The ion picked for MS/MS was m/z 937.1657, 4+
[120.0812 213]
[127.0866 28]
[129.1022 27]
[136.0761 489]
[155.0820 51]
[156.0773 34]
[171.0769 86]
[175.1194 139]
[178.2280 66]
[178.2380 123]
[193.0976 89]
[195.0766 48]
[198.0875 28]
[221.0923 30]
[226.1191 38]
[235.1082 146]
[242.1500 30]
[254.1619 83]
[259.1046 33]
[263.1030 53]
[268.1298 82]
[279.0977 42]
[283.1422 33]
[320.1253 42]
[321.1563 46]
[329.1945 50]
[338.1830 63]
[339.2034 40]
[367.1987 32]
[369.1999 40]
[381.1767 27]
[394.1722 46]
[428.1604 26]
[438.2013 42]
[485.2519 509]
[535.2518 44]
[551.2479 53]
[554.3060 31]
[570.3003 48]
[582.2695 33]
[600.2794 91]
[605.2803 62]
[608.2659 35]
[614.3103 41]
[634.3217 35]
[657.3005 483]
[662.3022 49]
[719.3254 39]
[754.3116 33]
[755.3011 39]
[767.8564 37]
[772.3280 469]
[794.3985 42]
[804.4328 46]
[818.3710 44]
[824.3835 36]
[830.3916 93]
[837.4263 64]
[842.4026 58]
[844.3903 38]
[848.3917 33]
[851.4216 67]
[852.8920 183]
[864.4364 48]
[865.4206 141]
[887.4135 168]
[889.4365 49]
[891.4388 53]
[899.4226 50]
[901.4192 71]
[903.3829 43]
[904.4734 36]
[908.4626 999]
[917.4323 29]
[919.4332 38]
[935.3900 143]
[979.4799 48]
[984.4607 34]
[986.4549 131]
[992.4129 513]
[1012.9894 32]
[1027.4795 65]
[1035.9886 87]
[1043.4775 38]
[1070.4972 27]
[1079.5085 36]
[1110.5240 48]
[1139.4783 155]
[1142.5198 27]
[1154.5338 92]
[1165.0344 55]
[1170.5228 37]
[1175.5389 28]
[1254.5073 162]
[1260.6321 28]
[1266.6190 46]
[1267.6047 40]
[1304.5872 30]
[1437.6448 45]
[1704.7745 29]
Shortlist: {"GPQGHQGPAGPP(ox)GP(ox)P(ox)GPP(ox)GPP(ox)GVSGGGYDFGYDGDFYR": 0.65, "something else": 0.35}
Peak annotations:
y_1	175.1194
y_2	338.1830
y_3	485.2519
y_4	600.2794
y_5	657.3005
y_6	772.3280
y_7	935.3900
y_8	992.4129
y_9	1139.4783
y_10	1254.5073
b_2	155.0820
b_3	283.1422
b_6	605.2803
b_7	662.3022
b_9	830.3916
b_10	887.4135
b_11	984.4607
b_13	1154.5338
b_16	1437.6448
b_16^2	719.3254
b_17^2	767.8564
b_18^2	824.3835
b_19	1704.7745
b_19^2	852.8920
b_20^2	901.4192
b_22^2	986.4549
b_23^2	1035.9886
b_24^2	1079.5085
b_27^2	1165.0344
y_2-NH3	321.1563
y_4-H2O	582.2695
y_6-H2O	754.3116
y_6-NH3	755.3011
b_23-NH3^2	1027.4795
b_24-H2O^2	1070.4972
a_2	127.0866
internal-P(ox)G	171.0769
internal-GY-CO	193.0976
internal-GY	221.0923
internal-PQ	226.1191
internal-DF-CO	235.1082
internal-SGGG	259.1046
internal-DF	263.1030
internal-GPP(ox)	268.1298
internal-YD	279.0977
internal-DFG	320.1253
internal-PP(ox)GV	367.1987
internal-PP(ox)GP(ox)	381.1767
internal-P(ox)GPP(ox)G	438.2013
internal-P(ox)GPP(ox)GP	535.2518
internal-PP(ox)GP(ox)P(ox)G	551.2479
imm F	120.0812
imm Y	136.0761

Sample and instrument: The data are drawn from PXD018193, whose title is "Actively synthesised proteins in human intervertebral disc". The sample originates from Homo sapiens. Sample conditions: material: annulus fibrosus; clinical group: adolescent idiopathic scoliosis (young, non-degenerated); treatment: ex vivo explant culture with heavy arginine and lysine in hypoxia (1% oxygen); time: 7 days; medium: arginine- and lysine-free alpha-MEM with 10% dialysed FBS, Arg6 and Lys4. Protein digestion was performed with trypsin. Fragmentation by HCD; spectra measured on Orbitrap Fusion Lumos.